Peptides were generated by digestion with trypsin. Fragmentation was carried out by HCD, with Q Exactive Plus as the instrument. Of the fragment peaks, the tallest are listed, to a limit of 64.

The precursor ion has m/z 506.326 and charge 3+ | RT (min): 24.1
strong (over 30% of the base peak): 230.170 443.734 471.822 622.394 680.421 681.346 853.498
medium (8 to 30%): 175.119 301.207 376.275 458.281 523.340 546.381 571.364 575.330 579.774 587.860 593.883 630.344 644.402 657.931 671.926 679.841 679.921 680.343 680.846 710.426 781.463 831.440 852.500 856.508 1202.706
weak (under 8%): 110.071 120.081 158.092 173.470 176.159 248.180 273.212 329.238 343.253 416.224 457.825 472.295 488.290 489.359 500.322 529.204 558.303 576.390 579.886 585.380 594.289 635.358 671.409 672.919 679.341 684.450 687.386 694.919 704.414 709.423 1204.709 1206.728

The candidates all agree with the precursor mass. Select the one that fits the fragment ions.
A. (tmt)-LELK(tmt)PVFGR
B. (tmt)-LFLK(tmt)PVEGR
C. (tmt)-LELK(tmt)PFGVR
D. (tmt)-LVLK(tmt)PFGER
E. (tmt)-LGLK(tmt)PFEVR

(tmt)-LELK(tmt)PFGVR, listed as C. Matched b and y ions per candidate: 9 for A, 4 for B, 11 for C, 4 for D and 5 for E.

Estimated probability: 99%
Peak labels: [(175.119, "y1 +R"), (575.330, "y5"), (523.340, "y7^2+ +LK(tmt)"), (587.860, "y8^2+ +E"), (343.253, "b1 +(tmt)-L"), (472.295, "b2 +E"), (585.380, "b3 +L"), (471.822, "b4^2+ +K(tmt)"), (593.883, "b6^2+ +PF"), (622.394, "b7^2+ +G"), (671.926, "b8^2+ +V"), (158.092, "y1-NH3"), (558.303, "y5-NH3"), (458.281, "y6-NH3^2+"), (500.322, "precursor-H2O^3+"), (120.081, "imm(F)"), (230.170, "whole tag")]